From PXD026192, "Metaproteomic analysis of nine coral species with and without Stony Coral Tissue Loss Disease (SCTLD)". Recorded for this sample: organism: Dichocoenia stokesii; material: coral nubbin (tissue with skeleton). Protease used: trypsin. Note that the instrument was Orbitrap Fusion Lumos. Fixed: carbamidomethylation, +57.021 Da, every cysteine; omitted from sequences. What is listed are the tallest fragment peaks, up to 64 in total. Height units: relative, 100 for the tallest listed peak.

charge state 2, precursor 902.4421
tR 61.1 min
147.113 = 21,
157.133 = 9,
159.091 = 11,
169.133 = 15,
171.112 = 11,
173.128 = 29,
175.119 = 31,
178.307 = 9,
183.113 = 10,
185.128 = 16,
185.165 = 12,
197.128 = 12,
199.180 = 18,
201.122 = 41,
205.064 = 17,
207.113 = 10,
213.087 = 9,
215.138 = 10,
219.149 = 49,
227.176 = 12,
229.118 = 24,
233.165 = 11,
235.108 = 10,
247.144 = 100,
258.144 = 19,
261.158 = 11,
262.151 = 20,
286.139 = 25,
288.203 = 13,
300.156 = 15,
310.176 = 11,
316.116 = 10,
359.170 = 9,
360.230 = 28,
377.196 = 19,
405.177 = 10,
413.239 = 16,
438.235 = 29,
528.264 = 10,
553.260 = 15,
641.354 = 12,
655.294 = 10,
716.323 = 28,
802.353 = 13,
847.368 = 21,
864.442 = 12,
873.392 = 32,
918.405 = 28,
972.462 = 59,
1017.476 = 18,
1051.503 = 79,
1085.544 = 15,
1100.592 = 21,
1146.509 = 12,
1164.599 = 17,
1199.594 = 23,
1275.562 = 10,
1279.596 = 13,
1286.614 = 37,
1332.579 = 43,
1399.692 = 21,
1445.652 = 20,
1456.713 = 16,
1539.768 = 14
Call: TVGM(ox)LSNIVAFYDMAR
Estimated confidence: 0.99
Mods: oxidation on M4
Molecular formula: C79H126N20O24S2
Bond coverage: 12 of 15
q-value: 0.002
Measured neutral mass: 1802.870 Da
Order not shown by the fragments: T1-V2, Y12-D13, M14-A15
Fragment ions: {"y1": 175.119, "y3": 377.196, "y5": 655.294, "y6": 802.353, "y7": 873.392, "y8": 972.462, "y9": 1085.544, "y10": 1199.594, "y11": 1286.614, "y12": 1399.692, "b2": 201.122, "b3": 258.144, "b4": 405.177, "y14-64": 1539.768, "b2-18": 183.113, "a2": 173.128}
Likely interfering peptide: VFLLGEEVAMYDGAYK (2+, m/z 902.95): y1 147.113, b2 247.144, y2 310.176, b3 360.230, y4 438.235, y5 553.260, y6 716.323, y7 847.368, y8 918.405, y10 1146.509, y12 1332.579, y13 1445.652